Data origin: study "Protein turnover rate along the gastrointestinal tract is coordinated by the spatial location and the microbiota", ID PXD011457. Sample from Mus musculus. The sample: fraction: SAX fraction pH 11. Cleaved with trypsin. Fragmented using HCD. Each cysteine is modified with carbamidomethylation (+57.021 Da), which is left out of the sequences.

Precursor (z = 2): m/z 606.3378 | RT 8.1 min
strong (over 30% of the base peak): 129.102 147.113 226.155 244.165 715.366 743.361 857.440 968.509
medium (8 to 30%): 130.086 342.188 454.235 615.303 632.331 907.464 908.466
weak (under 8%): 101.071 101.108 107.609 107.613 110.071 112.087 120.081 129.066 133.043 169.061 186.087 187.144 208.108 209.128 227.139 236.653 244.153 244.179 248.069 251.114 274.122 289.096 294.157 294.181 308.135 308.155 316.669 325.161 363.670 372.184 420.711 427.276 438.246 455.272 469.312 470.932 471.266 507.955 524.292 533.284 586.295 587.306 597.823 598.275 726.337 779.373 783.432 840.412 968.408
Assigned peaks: 147.113 = y1 +K; 244.165 = y2 +P; 469.312 = y4 +PK; 186.087 = b2 +GQ; 342.188 = b3 +R; 455.272 = b4 +L; 615.303 = b5 +C; 308.155 = b5(2+); 743.361 = b6 +Q; 372.184 = b6(2+); 840.412 = b7 +P; 420.711 = b7(2+); 968.509 = b8 +K; 533.284 = b9(2+) +P; 129.102 = y1-H2O; 130.086 = y1-NH3; 226.155 = y2-H2O; 227.139 = y2-NH3; 169.061 = b2-NH3; 325.161 = b3-NH3; 438.246 = b4-NH3; 598.275 = b5-NH3; 726.337 = b6-NH3; 363.670 = b6-NH3(2+); 427.276 = a4; 587.306 = a5; 715.366 = a6; 597.823 = p-NH3(2+); 274.122 = internal LC; 289.096 = internal CQ; 101.071 = imm. Q; 101.108 = imm. K; 112.087 = imm. R-NH3; 133.043 = imm. C(cam)
Putative IDs:
* GQRLCQPKPK (0.99)
Modifications: only the fixed ones; Elemental formula: C51H90N18O14S; Monoisotopic mass: 1210.6605 Da; Precursor error: +0.5 ppm; Matched intensity: 79%; Neutral mass: 1210.661 Da; Stretches of unproven order: G1-Q2